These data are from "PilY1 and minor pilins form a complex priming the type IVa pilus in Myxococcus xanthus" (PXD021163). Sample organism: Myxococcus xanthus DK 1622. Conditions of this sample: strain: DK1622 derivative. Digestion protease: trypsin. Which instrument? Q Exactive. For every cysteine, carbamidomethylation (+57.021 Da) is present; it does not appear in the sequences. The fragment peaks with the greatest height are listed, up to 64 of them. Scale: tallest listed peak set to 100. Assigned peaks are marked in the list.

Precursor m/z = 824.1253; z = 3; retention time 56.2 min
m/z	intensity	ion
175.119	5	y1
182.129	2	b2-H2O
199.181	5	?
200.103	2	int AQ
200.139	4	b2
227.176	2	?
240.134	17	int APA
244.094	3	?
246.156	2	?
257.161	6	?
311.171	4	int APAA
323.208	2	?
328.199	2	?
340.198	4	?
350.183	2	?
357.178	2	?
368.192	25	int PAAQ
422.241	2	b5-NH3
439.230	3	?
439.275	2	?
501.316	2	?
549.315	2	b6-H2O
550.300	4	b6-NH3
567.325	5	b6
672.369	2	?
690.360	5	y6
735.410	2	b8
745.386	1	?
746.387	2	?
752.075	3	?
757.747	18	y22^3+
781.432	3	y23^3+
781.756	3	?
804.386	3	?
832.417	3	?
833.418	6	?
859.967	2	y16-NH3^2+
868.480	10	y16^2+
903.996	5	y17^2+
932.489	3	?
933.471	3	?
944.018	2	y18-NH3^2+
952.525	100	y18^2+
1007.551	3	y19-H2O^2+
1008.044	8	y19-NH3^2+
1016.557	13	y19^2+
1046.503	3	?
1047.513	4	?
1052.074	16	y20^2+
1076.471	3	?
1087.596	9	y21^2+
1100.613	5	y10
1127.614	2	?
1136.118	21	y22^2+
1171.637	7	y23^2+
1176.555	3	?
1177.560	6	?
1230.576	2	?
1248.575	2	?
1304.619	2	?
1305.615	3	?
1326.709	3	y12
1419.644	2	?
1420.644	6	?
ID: KAPAAQPAPGVRPEPTVLPLSSMR
Confidence: very high, 99%
Modifications: none; Chemical formula: C109H184N32O31S; Calculated monoisotopic mass: 2469.3526 Da; Mass error: +0.6 ppm; Matched intensity: 74%; Bonds covered: 12 of 23; Protein match: Acetyltransferase component of pyruvate dehydrogenase complex (pdhC, Q1D8Y6); Residues: 291-314; Protein's organism: Myxococcus xanthus; Observed mass: 2469.354 Da; Order not shown by the fragments: P9-R12, P13-E14, P15-L18, P19-M23